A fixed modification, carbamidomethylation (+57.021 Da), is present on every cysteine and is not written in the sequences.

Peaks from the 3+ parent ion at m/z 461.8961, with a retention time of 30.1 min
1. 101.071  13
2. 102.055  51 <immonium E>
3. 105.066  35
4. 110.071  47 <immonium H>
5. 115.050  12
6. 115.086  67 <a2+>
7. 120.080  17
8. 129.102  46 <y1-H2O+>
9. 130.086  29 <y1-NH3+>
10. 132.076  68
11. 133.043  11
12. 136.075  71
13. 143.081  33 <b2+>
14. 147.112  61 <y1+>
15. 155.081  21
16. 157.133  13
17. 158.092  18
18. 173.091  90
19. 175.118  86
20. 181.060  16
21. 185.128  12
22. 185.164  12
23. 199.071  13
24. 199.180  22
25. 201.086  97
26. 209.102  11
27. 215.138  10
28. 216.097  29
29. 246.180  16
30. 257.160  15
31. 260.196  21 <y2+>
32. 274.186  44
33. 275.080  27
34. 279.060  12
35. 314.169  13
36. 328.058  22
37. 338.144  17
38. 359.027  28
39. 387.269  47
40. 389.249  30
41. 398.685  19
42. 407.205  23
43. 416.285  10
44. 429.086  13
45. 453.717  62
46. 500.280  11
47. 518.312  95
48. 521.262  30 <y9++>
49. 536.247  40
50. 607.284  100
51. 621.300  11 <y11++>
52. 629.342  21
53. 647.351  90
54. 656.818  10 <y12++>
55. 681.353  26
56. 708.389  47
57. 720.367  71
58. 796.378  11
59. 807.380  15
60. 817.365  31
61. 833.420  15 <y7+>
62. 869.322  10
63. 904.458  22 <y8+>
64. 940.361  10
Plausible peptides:
* AAAEHASEEDILK [99%]
Chemical formula: C58H94N16O23
Mass error: -0.9 ppm
Matched intensity: 21%
From protein: Neurobeachin (LRBA, A0A671U652)
Position in protein: 2014-2026
Taxon: Sparus aurata
Observed mass: 1382.666 Da
Order not fixed by the main ion series: A3-E4, S7-I11
Probable co-eluting peptide: NCEMIVR [z=2] - 175.118 (y1+); 274.186 (y2+); 275.080 (b2+); 387.269 (y3+); 518.312 (y4+); 647.351 (y5+); 807.380 (y6+)

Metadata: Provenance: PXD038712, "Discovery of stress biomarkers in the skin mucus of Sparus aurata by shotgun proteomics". The sample was taken from Sparus aurata. Experimental condition: material: skin mucus; treatment: hypoxia. The protein sample was treated with trypsin for digestion. The instrument used was Q Exactive.